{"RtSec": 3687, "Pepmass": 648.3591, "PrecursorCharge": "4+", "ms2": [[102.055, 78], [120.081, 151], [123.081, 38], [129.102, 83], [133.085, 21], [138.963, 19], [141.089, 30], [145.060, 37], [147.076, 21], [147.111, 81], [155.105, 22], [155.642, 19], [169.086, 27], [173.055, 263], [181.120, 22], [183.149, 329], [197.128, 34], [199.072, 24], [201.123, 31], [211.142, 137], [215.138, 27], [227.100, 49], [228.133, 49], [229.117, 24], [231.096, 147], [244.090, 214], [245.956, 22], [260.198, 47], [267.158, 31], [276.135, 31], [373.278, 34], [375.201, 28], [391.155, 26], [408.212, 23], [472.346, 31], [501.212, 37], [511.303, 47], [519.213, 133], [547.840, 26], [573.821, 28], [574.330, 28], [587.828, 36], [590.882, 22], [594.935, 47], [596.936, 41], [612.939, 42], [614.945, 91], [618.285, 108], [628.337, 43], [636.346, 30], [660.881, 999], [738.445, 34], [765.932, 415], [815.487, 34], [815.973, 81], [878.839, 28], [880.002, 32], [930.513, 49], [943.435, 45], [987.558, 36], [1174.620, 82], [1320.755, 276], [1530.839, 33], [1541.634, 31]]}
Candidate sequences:
1. DGAFGAVLTEVPIPEIDKHEVLIK 99%
Modifications: none | Calculated monoisotopic mass: 2589.4054 Da | Error: +0.7 ppm | Bond coverage: 16 of 23 | Protein match: L-threonine 3-dehydrogenase (tdh, O31776) | Location: 13-36 | Protein's organism: Bacillus subtilis
Matched peaks:
| m/z | ion |
|---|---|
| 102.055 | imm. E |
| 120.081 | imm. F |
| 129.102 | y1-H2O |
| 145.060 | a2 |
| 147.111 | y1 |
| 173.055 | b2 |
| 183.149 | int PI-CO |
| 197.128 | int VP |
| 201.123 | int EV-CO |
| 211.142 | int PI |
| 215.138 | int LT |
| 227.100 | int PE |
| 228.133 | int GAV |
| 229.117 | int EV |
| 231.096 | int TE |
| 244.090 | b3 |
| 260.198 | y2 |
| 276.135 | int GAF |
| 373.278 | y3 |
| 375.201 | int FGAV |
| 391.155 | b4 |
| 472.346 | y4 |
| 501.212 | b6-H2O |
| 519.213 | b6 |
| 547.840 | y9++ |
| 618.285 | b7 |
| 660.881 | y11++ |
| 738.445 | y6 |
| 765.932 | y13++ |
| 815.487 | y14++ |
| 880.002 | y15++ |
| 930.513 | y16++ |
| 943.435 | b10-H2O |
| 1320.755 | y11 |

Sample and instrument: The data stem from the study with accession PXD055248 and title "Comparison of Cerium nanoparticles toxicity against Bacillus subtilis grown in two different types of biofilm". Species of origin: Bacillus subtilis. The proteins underwent trypsin digestion. Analysis was carried out on Q Exactive.